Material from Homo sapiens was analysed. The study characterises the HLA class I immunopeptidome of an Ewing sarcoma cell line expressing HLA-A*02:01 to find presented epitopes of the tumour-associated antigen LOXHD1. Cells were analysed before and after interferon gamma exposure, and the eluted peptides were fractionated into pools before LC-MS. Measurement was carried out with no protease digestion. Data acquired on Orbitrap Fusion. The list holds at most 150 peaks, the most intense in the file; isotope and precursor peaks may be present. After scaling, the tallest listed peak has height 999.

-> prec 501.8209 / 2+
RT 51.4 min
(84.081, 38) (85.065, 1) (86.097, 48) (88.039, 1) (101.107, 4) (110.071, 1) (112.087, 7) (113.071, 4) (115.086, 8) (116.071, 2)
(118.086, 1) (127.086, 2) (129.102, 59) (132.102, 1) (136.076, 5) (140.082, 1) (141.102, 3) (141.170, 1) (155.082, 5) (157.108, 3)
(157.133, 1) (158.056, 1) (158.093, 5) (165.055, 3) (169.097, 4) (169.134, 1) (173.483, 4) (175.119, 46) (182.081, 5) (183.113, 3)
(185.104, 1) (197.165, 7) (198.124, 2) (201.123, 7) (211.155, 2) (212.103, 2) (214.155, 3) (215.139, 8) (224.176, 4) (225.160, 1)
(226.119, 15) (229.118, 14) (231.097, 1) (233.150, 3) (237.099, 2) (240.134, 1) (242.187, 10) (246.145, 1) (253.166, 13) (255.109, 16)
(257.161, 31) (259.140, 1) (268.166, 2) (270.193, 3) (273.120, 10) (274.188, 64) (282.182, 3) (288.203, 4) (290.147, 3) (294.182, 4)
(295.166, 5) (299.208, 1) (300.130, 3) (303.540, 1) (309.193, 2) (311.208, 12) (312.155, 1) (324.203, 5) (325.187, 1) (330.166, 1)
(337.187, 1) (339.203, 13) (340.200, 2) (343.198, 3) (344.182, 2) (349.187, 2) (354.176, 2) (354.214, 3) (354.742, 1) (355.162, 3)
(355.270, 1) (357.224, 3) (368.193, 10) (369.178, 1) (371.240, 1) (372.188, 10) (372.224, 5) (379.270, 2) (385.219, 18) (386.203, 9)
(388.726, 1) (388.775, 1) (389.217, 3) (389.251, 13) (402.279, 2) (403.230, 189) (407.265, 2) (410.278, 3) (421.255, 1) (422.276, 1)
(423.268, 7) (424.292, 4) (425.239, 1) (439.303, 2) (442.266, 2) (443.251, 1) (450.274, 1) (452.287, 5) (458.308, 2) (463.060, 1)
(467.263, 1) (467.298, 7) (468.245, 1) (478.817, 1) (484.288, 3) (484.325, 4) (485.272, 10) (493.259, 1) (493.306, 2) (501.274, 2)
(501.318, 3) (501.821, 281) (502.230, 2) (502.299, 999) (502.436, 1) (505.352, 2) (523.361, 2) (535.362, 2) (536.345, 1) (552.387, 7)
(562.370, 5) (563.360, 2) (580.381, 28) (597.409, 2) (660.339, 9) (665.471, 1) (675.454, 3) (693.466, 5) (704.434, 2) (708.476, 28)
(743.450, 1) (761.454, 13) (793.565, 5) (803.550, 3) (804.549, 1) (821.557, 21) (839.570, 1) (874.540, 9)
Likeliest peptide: KLGPALKIY
Assignment confidence: 99%
Mods: none
Chemical formula: C49H83N11O11
Calculated mass: 1001.6274 Da
Precursor mass error: -0.1 ppm
Matched intensity: 25%
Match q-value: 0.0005
Neutral mass: 1001.627 Da
Order not fixed by the main ion series: P4-A5
Annotation:
84.081: imm(K-NH3)
86.097: imm(L/I)
101.107: a1
136.076: imm(Y)
182.081: y1
224.176: b2-H2O
225.160: b2-NH3
226.119: int GPA
242.187: b2
268.166: int LGP
282.182: b3-NH3
295.166: y2
299.208: b3
339.203: int LGPA
354.742: b7++
355.270: int LKI
402.279: b8-H2O++
410.278: int PALK
439.303: a5
450.274: b5-NH3
467.298: b5
493.306: precursor-NH3++
501.821: precursor++
523.361: int PALKI
536.345: y4
552.387: a6
562.370: b6-H2O
563.360: b6-NH3
580.381: b6
704.434: y6
708.476: b7
761.454: y7
793.565: a8
803.550: b8-H2O
804.549: b8-H2O isotope
821.557: b8
874.540: y8